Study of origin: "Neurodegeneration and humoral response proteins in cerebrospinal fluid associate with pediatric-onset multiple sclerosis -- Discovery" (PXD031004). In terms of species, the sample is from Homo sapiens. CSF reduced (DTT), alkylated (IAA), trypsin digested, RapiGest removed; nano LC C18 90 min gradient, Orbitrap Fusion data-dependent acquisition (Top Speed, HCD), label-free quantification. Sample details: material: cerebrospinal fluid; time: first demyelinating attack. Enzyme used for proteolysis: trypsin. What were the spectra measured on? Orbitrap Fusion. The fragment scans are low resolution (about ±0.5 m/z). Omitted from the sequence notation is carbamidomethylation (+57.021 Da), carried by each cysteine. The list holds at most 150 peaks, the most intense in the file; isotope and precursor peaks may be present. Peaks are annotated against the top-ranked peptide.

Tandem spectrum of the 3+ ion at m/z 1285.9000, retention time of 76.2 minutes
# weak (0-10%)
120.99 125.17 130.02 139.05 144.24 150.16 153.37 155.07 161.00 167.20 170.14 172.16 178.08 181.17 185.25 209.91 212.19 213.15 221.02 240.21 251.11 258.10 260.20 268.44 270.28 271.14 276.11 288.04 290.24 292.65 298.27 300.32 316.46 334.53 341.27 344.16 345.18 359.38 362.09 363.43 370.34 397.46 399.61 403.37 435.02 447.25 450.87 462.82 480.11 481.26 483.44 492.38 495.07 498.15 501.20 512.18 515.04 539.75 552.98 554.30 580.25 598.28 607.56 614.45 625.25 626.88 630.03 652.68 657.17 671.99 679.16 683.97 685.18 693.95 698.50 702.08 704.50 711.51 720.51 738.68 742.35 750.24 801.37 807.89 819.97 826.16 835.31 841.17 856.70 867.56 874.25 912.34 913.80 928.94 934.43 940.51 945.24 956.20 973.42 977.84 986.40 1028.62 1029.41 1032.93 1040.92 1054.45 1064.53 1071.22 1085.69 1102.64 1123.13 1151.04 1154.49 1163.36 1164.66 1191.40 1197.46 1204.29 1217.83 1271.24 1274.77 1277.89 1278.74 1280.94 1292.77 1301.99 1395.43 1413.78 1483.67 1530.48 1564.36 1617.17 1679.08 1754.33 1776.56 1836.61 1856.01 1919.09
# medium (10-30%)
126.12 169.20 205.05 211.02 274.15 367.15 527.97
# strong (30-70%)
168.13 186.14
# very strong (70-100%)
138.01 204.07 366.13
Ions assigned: 168.13: y2 2+ +CR | 204.07: y3 2+ +A | 260.20: y4 2+ +I | 138.01: b2 2+ +NC
Rank 1: NCQDPINADSSSSFPNGHAQIM[Oxidation]TDFEKDVDIACR - 0.45